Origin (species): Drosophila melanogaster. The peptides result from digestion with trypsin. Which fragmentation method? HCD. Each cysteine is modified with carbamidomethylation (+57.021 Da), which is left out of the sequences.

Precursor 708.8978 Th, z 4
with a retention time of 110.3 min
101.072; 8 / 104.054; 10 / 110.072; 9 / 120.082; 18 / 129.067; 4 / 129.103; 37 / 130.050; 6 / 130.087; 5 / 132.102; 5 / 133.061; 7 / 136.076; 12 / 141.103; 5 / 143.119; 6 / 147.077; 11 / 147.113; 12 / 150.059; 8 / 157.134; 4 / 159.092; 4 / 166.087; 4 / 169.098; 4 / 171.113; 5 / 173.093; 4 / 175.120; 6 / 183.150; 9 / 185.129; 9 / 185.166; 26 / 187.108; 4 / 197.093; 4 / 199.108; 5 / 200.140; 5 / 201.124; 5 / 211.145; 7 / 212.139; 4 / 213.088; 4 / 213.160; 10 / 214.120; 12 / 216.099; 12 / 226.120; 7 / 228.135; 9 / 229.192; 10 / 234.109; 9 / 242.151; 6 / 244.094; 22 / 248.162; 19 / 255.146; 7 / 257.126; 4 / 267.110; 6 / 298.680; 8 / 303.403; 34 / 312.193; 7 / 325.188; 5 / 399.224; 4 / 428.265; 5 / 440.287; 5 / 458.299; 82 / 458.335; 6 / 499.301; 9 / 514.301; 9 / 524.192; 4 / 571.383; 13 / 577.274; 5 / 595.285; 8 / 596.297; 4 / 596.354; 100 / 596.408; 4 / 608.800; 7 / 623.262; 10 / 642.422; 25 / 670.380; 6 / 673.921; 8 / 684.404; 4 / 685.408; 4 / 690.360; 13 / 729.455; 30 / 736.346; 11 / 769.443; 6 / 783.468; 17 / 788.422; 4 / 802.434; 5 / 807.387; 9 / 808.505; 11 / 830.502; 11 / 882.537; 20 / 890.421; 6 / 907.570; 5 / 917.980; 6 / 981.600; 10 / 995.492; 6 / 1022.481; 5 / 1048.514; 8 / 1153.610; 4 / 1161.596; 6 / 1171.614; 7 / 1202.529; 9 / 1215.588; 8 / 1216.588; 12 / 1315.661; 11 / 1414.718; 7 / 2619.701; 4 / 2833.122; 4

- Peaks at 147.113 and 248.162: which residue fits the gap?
  Observed 101.049, residue mass 101.048, matched to threonine (T).

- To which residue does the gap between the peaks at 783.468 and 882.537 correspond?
  A residue mass of 99.068, that of valine (V), matches the observed gap of 99.069.

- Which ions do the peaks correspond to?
  147.113 y1, 248.162 y2, 458.299 y4, 571.383 y5, 642.422 y6, 729.455 y7, 830.502 y8, 788.422 y22+++, 213.160 b2, 783.468 b7, 882.537 b8, 981.600 b9, 802.434 b14++, 129.103 y1-H2O, 130.087 y1-NH3, 440.287 y4-H2O, 514.301 y10-H2O++, 917.980 y17-NH3++, 185.166 a2, 312.193 internal PIT, 399.224 internal EAVV, 524.192 internal PEHC, 623.262 internal PEHCV, 736.346 internal PEHCVI, 110.072 H immonium

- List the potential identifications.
  VIKELEAVVPEHCVIATNTSAIPITK
How sure: 99%

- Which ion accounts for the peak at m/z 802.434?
  At m/z 802.434: b14++, corresponding to the first 14 residues (VIKELEAVVPEHCV), charge 2+.

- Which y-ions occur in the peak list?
  y1, y2, y4, y5, y6, y7, y8 and y22.